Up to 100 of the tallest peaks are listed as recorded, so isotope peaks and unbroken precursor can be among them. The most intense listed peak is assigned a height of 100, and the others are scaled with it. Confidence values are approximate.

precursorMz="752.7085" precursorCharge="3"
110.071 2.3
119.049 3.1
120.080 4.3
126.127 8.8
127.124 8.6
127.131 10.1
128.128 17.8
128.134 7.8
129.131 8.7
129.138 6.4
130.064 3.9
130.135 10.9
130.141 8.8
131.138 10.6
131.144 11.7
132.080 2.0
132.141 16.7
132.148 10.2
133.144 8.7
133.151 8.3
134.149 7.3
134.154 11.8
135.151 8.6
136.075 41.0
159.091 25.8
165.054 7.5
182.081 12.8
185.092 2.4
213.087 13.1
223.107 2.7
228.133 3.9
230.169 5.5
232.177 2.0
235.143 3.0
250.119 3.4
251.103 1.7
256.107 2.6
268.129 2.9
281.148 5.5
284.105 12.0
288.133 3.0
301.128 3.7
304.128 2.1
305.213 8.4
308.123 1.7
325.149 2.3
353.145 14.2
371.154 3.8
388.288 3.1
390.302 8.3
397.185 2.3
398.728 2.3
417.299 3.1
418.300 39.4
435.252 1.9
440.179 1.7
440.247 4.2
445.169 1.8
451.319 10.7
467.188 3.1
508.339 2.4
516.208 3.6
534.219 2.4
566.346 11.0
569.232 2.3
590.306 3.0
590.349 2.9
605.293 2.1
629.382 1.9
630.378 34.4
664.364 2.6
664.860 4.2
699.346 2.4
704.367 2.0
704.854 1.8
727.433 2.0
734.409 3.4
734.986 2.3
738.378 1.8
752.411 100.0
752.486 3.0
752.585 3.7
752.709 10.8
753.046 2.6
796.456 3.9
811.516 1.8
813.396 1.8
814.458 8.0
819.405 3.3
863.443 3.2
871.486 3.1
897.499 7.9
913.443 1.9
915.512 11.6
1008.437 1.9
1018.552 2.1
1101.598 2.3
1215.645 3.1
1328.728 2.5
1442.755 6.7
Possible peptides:
  [TMTpro]-IPDPSTWNLNPDASYVY: very high
Modifications: a TMTpro tag on the N-terminus
Molecular formula: C98[13C]7H151N21[15N]2O32
Intensity explained: 62%
Backbone bonds with an ion: 11 of 16
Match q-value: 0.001
Protein's organism: Homo sapiens
Order taken from the database: P2-D3, P11-Y15
Ion assignments: 126.127 reporter ion; 127.124 reporter ion; 127.131 reporter ion; 128.128 reporter ion; 128.134 reporter ion; 129.131 reporter ion; 129.138 reporter ion; 130.135 reporter ion; 130.141 reporter ion; 131.138 reporter ion; 131.144 reporter ion; 132.141 reporter ion; 132.148 reporter ion; 133.144 reporter ion; 133.151 reporter ion; 134.149 reporter ion; 134.154 reporter ion; 135.151 reporter ion; 136.075 immonium Y; 159.091 immonium W; 182.081 y1+; 185.092 internal-PS; 213.087 internal-PD; 223.107 internal-SY-CO; 228.133 internal-NL; 251.103 internal-SY; 281.148 y2+; 288.133 internal-TW; 301.128 internal-WN; 305.213 cleaved tag; 371.154 internal-PDAS; 390.302 a1+; 418.300 b1+; 534.219 internal-PDASY; 630.378 b3+; 699.346 internal-PSTWNL; 727.433 b4+; 752.709 precursor+++; 753.046 precursor+++ M+1; 796.456 b5-H2O+; 814.458 b5+; 897.499 b6-H2O+; 915.512 b6+; 1101.598 b7+; 1215.645 b8+; 1328.728 b9+; 1442.755 b10+

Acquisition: The sample material stems from Homo sapiens. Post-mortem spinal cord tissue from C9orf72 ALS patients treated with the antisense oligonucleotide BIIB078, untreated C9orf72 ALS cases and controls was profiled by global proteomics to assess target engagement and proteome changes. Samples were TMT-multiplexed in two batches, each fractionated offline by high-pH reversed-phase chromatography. Experimental condition: run type: fraction series; material: spinal cord tissue; extract: high-pH reversed-phase peptide fraction; fraction: 87. The protease here was trypsin. The measurements used Orbitrap Astral as the mass spectrometer and HCD for fragmentation.